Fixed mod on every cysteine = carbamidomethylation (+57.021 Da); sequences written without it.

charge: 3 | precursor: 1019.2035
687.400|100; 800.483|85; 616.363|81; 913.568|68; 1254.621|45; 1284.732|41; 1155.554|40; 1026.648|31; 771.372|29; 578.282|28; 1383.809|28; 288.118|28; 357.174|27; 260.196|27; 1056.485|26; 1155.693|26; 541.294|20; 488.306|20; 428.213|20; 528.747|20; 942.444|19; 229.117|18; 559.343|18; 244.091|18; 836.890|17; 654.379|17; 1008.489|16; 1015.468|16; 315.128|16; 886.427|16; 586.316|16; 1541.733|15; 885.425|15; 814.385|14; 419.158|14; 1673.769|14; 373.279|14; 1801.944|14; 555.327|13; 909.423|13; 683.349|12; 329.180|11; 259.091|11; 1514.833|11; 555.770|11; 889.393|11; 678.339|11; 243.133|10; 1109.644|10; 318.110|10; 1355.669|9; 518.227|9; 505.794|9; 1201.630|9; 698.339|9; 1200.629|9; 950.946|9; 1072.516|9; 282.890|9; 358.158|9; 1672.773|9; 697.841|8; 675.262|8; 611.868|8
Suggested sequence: FPSHTIMAGNVVTGEMVEELILAGADIIK
How sure: confident
Other contenders: -
Monoisotopic mass: 3054.5770 Da; Intensity explained: 83%; Bonds covered: 21 of 28; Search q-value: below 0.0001; Protein's organism: Sparus aurata; Precursor neutral mass: 3054.589 Da
Peak labels:
687.400|100 = y7; 800.483|85 = y8; 616.363|81 = y6; 913.568|68 = y9; 1254.621|45 = b12; 1284.732|41 = y12; 1155.554|40 = b11; 1026.648|31 = y10; 771.372|29 = b15^2; 578.282|28 = b11^2; 1383.809|28 = y13; 288.118|28 = internal-TGE; 357.174|27 = internal-GADI; 260.196|27 = y2; 1056.485|26 = b10; 1155.693|26 = y11; 541.294|20 = unknown; 488.306|20 = y4; 428.213|20 = unknown; 528.747|20 = b10^2; 942.444|19 = b9; 229.117|18 = internal-VE; 559.343|18 = y5; 244.091|18 = internal-GAD; 836.890|17 = b16^2; 654.379|17 = unknown; 1008.489|16 = unknown; 1015.468|16 = b19^2; 315.128|16 = internal-AGAD; 886.427|16 = b17^2; 586.316|16 = unknown; 1541.733|15 = b15; 885.425|15 = b8; 814.385|14 = b7; 419.158|14 = internal-TGEM; 1673.769|14 = b16+i; 373.279|14 = y3; 1801.944|14 = y17; 555.327|13 = unknown; 909.423|13 = unknown; 683.349|12 = b6; 329.180|11 = unknown; 259.091|11 = internal-EE; 1514.833|11 = y14; 555.770|11 = unknown; 889.393|11 = unknown; 678.339|11 = b13^2; 243.133|10 = internal-EL; 1109.644|10 = unknown; 318.110|10 = internal-GEM; 1355.669|9 = b13; 518.227|9 = unknown; 505.794|9 = unknown; 1201.630|9 = unknown; 698.339|9 = b14-NH3^2; 1200.629|9 = unknown; 950.946|9 = b18^2; 1072.516|9 = unknown; 282.890|9 = unknown; 358.158|9 = internal-VEE; 1672.773|9 = b16; 697.841|8 = b14-H2O^2; 675.262|8 = unknown; 611.868|8 = unknown

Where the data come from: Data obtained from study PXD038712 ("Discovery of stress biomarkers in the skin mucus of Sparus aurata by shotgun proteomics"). The sample under study is from Sparus aurata. The protein sample was treated with trypsin for digestion. For these measurements the instrument was Q Exactive.